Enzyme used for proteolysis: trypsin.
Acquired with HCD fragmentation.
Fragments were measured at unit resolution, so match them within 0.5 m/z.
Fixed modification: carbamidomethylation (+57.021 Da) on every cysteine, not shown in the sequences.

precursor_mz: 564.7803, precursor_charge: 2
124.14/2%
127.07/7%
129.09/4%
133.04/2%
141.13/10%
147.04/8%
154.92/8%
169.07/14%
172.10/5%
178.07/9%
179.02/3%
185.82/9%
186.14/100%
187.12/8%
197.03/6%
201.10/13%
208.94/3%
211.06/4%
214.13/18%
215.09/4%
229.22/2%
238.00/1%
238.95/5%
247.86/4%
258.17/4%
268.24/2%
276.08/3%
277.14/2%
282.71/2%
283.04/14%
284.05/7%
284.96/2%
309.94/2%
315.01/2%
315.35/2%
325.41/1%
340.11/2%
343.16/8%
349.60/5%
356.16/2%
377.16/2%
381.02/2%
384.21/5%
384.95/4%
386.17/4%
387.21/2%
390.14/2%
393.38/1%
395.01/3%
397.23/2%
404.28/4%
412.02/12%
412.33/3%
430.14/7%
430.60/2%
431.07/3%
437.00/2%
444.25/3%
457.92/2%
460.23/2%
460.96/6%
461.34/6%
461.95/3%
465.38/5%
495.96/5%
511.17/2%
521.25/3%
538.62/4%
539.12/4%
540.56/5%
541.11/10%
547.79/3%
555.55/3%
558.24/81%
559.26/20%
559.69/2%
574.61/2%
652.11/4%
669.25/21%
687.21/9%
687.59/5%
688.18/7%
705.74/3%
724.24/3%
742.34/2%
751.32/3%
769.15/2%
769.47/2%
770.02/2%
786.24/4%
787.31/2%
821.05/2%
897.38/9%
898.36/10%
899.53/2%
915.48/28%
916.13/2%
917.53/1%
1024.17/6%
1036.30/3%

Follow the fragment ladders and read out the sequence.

Precursor neutral mass is 1127.546 Da (m/z 564.7803, charge state 2+).

y series, C-terminal residue first, counted from water plus a proton (19.018):
y1 147.04: +128.02 = K/Q
y2 276.08: +129.04 = E
y3 404.28: +128.20 = K/Q
y4 461.34: +57.06 = G
y5 558.24: +96.90 = P
y6 687.21: +128.97 = E
y8 915.48: +228.27 = a gap that could be D + L/I, or E + V, or M + P, or N + N
From the end of the y ladder to the whole peptide (MH+): 213.07 = a gap that could be G + R, or N + V

The b ions, taken from the N-terminus, build up from a proton (1.007):
b2 214.13: +213.12 = a gap that could be G + R, or N + V
b3 343.16: +129.03 = E

Between the cleavages of b 343.16 and y 687.21, by the precursor mass: 99.19 = V

Combined: [gap 213.12]EVEPG(K/Q)E(K/Q). These steps give only the mass of each gap.

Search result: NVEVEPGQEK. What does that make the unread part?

NV accounts for the 213.12 gap (calc. 213.111).
The peptide's calculated mass is 1127.546 Da.

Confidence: 0.99
Fragment ions: y1-H2O = 129.09, y1 = 147.04, a2 = 186.14, b2-NH3 = 197.03, b2 = 214.13, y2-H2O = 258.17, y2 = 276.08, b3 = 343.16, y3 = 404.28, y4-NH3 = 444.25, y4 = 461.34, y5 = 558.24, y5 isotope = 559.26, y6-H2O = 669.25, y6 = 687.21, y8-H2O = 897.38, y8-NH3 = 898.36, y8-NH3 isotope = 899.53, y8 = 915.48